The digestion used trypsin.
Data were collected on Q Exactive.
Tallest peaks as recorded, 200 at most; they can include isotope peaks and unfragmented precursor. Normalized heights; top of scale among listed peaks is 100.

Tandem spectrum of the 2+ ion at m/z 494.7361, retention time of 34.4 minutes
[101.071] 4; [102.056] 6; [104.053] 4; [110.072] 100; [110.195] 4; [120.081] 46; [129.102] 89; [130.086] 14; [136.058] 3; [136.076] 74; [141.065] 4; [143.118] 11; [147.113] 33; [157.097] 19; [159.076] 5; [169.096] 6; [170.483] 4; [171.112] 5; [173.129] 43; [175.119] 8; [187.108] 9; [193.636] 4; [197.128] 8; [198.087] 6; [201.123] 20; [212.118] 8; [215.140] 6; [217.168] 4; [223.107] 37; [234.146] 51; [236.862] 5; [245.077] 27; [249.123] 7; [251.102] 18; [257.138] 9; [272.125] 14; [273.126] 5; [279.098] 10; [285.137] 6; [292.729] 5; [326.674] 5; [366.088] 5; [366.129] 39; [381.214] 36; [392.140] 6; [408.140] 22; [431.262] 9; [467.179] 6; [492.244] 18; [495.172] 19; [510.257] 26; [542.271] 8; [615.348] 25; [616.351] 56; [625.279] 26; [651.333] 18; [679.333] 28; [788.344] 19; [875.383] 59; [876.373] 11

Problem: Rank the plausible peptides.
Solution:
#1 ISYDEFSK (secure)

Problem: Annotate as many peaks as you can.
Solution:
102.056 imm(E)
120.081 imm(F)
129.102 y1-H2O
130.086 y1-NH3
136.076 imm(Y)
147.113 y1
173.129 a2
201.123 b2
223.107 int. SY-CO
234.146 y2
245.077 int. DE
251.102 int. SY
279.098 int. YD
366.129 int. SYD
381.214 y3
408.140 int. YDE
492.244 y4-H2O
495.172 int. SYDE
510.257 y4
625.279 y5
788.344 y6
875.383 y7

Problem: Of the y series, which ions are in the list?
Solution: y1, y2, y3, y4, y5, y6 and y7.